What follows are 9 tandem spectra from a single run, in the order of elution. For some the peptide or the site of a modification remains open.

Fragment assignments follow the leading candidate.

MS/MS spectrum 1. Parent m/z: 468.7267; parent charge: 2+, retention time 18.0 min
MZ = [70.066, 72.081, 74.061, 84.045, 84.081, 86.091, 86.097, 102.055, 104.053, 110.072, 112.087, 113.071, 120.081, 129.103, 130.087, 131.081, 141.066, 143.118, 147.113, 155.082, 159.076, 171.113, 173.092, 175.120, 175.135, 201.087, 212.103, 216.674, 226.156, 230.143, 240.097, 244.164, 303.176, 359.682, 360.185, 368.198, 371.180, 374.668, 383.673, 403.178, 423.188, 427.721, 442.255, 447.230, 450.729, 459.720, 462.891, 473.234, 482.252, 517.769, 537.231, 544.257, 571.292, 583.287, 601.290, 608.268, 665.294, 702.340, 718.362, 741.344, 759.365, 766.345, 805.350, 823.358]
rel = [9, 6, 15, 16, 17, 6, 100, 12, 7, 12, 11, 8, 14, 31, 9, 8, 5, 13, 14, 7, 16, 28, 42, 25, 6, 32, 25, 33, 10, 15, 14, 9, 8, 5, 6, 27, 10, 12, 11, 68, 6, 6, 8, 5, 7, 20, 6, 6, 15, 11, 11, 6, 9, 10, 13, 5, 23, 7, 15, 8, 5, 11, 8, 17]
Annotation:
147.11  y1
423.19  y3
537.23  y4
608.27  y5
665.29  y6
766.35  y7
383.67  y7(2+)
823.36  y8
171.11  b2
129.10  y1-H2O
130.09  y1-NH3
473.23  y4-CH4SO
601.29  y6-CH4SO
702.34  y7-CH4SO
374.67  y7-H2O(2+)
759.37  y8-CH4SO
805.35  y8-H2O
403.18  y8-H2O(2+)
143.12  a2
244.16  a3
459.72  parent-H2O(2+)
74.06  Imm-T
84.05  Imm-E-H2O
84.08  Imm-K-NH3
86.10  Imm-L/I
102.06  Imm-E
104.05  Imm-M
Top hit: LGTGANM(ox)EK (confident, 99%)
Explained intensity: 51%
Cleavages seen: 7 of 8
From protein: HECT domain E3 ubiquitin protein ligase 4 (Hectd4, E9Q2E4)
Neutral mass: 935.439 Da
Order not shown by the fragments: M7-E8

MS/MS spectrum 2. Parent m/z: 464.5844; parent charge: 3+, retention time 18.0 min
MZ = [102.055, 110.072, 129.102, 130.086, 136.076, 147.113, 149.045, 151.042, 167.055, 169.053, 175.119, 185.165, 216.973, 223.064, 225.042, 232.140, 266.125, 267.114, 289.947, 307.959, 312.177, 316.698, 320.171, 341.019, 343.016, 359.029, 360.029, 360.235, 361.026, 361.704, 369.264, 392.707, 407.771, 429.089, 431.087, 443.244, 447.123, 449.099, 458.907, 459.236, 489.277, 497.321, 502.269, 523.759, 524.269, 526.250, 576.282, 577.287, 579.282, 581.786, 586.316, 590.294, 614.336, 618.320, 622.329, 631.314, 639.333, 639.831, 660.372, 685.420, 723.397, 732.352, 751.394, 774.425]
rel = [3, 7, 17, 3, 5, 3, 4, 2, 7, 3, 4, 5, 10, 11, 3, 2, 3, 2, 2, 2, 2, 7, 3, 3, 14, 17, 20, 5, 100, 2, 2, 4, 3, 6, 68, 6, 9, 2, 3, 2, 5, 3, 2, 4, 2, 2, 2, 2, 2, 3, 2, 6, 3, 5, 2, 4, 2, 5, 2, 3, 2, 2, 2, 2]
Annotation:
147.11  y1
360.24  y3
489.28  y4
618.32  y5
590.29  y9(2+)
639.83  y10(2+)
369.26  b3
497.32  b4
774.43  b6
129.10  y1-H2O
130.09  y1-NH3
581.79  y9-NH3(2+)
631.31  y10-NH3(2+)
185.17  a2
458.91  parent-NH3(3+)
102.06  Imm-E
136.08  Imm-Y
Top hit: LVRQYNEEGRK (fairly confident, 90%)
Explained intensity: 17%
Cleavages seen: 8 of 10
From protein: Heterogeneous nuclear ribonucleoprotein U-like protein 1 (Hnrnpul1, Q8VDM6)
Neutral mass: 1390.731 Da
Order not shown by the fragments: Y5-N6, G9-R10

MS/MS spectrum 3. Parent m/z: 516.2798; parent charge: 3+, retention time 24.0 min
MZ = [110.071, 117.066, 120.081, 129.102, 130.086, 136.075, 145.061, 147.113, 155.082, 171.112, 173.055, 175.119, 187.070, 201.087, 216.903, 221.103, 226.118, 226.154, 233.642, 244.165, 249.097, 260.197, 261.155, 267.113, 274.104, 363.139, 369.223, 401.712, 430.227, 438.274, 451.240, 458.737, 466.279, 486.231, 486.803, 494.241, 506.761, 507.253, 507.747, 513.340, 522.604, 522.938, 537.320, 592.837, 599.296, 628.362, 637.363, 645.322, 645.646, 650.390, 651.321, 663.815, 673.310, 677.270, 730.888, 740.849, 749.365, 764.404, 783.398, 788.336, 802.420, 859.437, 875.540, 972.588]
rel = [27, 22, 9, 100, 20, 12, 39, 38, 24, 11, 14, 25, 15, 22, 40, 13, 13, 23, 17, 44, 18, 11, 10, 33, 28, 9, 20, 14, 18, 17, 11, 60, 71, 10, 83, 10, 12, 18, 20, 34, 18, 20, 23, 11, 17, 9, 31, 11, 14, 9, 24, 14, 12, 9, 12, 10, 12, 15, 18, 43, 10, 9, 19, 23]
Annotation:
147.11  y1
260.20  y2
513.34  y5
650.39  y6
875.54  y8
438.27  y8(2+)
972.59  y9
486.80  y9(2+)
537.32  y10(2+)
637.36  y12(2+)
145.06  b2
274.10  b3
129.10  y1-H2O
130.09  y1-NH3
592.84  y11-H2O(2+)
628.36  y12-H2O(2+)
117.07  a2
110.07  Imm-H
Top hit: SGEAETPPKHPGVLK (confident, 99%)
Explained intensity: 38%
Cleavages seen: 9 of 14
From protein: BAG family molecular chaperone regulator 3 (Bag3, Q9JLV1)
Neutral mass: 1545.818 Da
Order not shown by the fragments: S1-G2, A4-E5, P8-K9, P11-V13

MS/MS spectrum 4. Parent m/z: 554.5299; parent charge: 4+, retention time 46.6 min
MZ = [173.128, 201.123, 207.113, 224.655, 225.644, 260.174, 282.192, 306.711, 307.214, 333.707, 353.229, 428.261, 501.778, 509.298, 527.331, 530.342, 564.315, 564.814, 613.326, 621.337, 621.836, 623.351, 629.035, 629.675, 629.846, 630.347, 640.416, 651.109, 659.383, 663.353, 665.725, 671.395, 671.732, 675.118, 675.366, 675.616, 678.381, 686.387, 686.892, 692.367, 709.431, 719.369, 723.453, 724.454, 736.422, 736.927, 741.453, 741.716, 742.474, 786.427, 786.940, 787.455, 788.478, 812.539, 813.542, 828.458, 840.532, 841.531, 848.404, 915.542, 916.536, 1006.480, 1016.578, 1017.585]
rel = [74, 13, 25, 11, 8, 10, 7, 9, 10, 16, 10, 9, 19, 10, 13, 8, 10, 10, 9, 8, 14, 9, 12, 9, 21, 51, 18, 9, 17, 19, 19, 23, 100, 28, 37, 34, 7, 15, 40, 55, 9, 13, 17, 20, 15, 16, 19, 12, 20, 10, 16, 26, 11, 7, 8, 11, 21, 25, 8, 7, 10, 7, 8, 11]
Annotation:
719.37  y7
848.40  y8
1006.48  y10
207.11  a2
Top hit: SFVTRVSVGEFSAEGEGNSKK (tentative, 60%)
Neutral mass: 2214.090 Da

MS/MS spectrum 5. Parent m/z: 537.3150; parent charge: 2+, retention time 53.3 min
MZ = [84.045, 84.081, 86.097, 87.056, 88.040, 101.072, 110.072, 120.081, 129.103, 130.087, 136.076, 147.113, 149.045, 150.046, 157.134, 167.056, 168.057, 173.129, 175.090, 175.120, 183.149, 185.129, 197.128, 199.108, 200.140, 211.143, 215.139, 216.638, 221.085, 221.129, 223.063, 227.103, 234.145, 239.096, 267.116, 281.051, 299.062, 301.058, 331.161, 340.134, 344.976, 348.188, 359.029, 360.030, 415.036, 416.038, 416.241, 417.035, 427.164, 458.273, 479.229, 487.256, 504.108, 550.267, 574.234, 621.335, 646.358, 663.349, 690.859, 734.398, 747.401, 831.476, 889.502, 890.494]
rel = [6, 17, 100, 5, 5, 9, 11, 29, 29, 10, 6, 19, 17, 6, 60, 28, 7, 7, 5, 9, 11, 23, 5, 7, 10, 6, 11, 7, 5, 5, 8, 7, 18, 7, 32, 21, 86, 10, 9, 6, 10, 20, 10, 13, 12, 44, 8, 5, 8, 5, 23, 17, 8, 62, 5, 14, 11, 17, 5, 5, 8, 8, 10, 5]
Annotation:
147.11  y1
889.50  y8
185.13  b2
129.10  y1-H2O
130.09  y1-NH3
157.13  a2
84.05  Imm-E-H2O
84.08  Imm-K-NH3
86.10  Imm-L/I
101.07  Imm-Q
Top hit: AIASLQELTK (tentative, 60%)
Neutral mass: 1072.615 Da

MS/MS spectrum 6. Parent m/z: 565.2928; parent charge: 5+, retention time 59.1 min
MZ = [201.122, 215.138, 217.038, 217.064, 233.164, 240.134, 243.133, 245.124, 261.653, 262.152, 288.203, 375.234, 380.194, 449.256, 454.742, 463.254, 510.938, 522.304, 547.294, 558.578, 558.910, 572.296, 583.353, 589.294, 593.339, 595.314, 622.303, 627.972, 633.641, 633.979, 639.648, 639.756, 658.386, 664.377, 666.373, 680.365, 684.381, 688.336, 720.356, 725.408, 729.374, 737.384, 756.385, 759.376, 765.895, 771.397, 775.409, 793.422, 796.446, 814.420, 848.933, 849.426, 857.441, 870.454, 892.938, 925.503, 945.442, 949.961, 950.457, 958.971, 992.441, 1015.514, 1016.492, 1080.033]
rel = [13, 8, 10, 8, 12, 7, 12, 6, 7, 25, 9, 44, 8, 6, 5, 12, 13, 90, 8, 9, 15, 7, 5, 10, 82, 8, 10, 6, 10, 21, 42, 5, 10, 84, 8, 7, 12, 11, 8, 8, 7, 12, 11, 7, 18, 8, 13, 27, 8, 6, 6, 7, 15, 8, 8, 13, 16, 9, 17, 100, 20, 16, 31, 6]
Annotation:
262.15  y2
375.23  y3
522.30  y4
261.65  y4(2+)
593.34  y5
664.38  y6
793.42  y7
857.44  y16(2+)
725.41  b6
796.45  b7
925.50  b8
463.25  b8(2+)
680.37  b12(2+)
737.38  b13(2+)
765.90  b14(2+)
510.94  b14(3+)
814.42  b15(2+)
572.30  b16(3+)
958.97  b18(2+)
639.65  b18(3+)
1015.51  b19(2+)
1080.03  b20(2+)
720.36  b20(3+)
245.12  y2-NH3
775.41  y7-H2O
589.29  y11-H2O(2+)
240.13  b2-H2O
595.31  b5-NH3
454.74  b8-NH3(2+)
848.93  b16-H2O(2+)
849.43  b16-NH3(2+)
892.94  b17-NH3(2+)
949.96  b18-H2O(2+)
950.46  b18-NH3(2+)
201.12  int LS
215.14  int EL-CO
243.13  int EL
Top hit: KEKPELAEPSHLNGPSSDLEAAFLSR (confident, 99%)
Explained intensity: 73%
Cleavages seen: 16 of 25
From protein: Serine/threonine-protein kinase WNK1 (Wnk1, P83741)
Neutral mass: 2821.428 Da
Order not shown by the fragments: K1-L6, P9-S10, H11-L12, S17-D18, S25-R26

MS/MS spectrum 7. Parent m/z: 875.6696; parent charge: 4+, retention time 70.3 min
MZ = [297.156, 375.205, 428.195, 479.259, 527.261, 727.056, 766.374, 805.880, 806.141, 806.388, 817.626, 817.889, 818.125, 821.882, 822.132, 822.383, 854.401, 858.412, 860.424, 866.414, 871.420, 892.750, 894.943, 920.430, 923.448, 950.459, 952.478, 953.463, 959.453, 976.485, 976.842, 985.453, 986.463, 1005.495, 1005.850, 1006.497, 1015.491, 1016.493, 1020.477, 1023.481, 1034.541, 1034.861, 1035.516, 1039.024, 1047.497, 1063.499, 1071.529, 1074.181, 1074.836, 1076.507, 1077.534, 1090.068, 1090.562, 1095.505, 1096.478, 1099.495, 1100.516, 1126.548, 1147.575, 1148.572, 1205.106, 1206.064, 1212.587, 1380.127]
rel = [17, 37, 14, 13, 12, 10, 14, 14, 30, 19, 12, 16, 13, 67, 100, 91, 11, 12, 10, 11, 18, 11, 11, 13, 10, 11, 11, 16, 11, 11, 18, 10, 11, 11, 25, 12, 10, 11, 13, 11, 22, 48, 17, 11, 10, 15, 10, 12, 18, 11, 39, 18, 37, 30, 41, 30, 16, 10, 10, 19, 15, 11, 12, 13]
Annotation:
479.26  y4
985.45  y8
1099.50  y9
1212.59  y10
953.46  y16(2+)
1148.57  y20(2+)
1206.06  y21(2+)
1020.48  y27(3+)
1095.51  y30(3+)
821.88  y30(4+)
871.42  b9
854.40  b9-NH3
1016.49  b20-H2O(2+)
822.13  y30(4+) 13C
822.38  y30(4+) 13C2
986.46  y8 13C
Top hit: SKPGAAMVEM(ox)ADGYAVDRAITHLNNNFMFGQK (tentative, 50%); else SKPGAAM(ox)VEMADGYAVDRAITHLNNNFMFGQK (doubtful, 35%)
The peaks do not settle the modification site.
From protein: Heterogeneous nuclear ribonucleoprotein L (Hnrnpl, Q8R081)
Neutral mass: 3498.649 Da

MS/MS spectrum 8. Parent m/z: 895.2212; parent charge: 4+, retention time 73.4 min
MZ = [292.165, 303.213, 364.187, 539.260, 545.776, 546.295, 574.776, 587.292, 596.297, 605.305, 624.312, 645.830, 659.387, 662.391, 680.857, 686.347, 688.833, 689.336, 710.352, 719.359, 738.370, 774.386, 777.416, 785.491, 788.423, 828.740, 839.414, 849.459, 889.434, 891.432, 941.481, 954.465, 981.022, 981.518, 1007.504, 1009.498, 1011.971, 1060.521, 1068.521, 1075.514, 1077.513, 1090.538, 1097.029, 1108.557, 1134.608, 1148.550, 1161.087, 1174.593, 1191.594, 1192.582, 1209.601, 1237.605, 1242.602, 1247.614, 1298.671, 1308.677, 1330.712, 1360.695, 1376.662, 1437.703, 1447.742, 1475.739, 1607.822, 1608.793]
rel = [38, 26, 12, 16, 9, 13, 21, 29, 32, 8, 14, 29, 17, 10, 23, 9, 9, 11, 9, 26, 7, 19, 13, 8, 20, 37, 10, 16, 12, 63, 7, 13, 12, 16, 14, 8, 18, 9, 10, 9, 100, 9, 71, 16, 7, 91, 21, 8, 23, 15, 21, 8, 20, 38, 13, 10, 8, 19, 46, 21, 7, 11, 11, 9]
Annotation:
785.49  y8
1134.61  y11
1360.70  y13
680.86  y13(2+)
1447.74  y14
1060.52  y21(2+)
849.46  b10
1330.71  b15
981.02  b21(2+)
981.52  b21(2+) 13C
Top hit: GSGLGLHGAVPDIGVKGPSFNVASPESDFGVSLKGPK (tentative, 60%)
Neutral mass: 3576.856 Da

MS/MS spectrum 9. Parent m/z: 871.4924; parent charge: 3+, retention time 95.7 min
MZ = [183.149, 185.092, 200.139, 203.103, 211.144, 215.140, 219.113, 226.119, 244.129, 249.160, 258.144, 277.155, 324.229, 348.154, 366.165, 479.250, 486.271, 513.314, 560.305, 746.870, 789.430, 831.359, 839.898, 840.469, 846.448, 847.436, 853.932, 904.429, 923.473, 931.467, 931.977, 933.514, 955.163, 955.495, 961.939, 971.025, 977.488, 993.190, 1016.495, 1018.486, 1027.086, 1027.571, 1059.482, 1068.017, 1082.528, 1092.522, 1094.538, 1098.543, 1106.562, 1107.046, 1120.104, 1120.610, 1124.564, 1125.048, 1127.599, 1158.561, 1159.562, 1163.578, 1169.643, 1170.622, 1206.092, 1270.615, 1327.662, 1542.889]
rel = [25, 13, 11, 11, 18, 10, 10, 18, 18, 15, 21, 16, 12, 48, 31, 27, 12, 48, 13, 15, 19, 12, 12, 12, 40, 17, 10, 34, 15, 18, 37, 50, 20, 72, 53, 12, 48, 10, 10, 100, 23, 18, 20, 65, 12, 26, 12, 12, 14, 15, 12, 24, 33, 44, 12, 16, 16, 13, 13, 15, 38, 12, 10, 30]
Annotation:
560.31  y4
933.51  y7
1127.60  y9
1542.89  b14
840.47  b15(2+)
1027.09  b18(2+)
1120.10  b19(2+)
1169.64  b20(2+)
258.14  y2-NH3
1120.61  b19(2+) 13C
Top hit: VGILTLRDYVLELGHPYLWVQK (fairly confident, 90%)
Explained intensity: 14%
Cleavages seen: 6 of 21
From protein: THO complex subunit 5 homolog (Thoc5, Q8BKT7)
Neutral mass: 2611.455 Da
Order not shown by the fragments: V1-L13, P16-L18, Q21-K22

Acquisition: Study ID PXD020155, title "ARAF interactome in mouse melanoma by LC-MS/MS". The sample originates from Mus musculus. Sample conditions: strain: NRAS-mutated mouse melanoma cells; material: cultured melanoma cells; medium: HAM F-12 with 10% fetal bovine serum; extract: anti-ARAF immunoprecipitation, on-bead tryptic digest. Digestion protease: trypsin. Data were collected with HCD fragmentation on Q Exactive HF-X.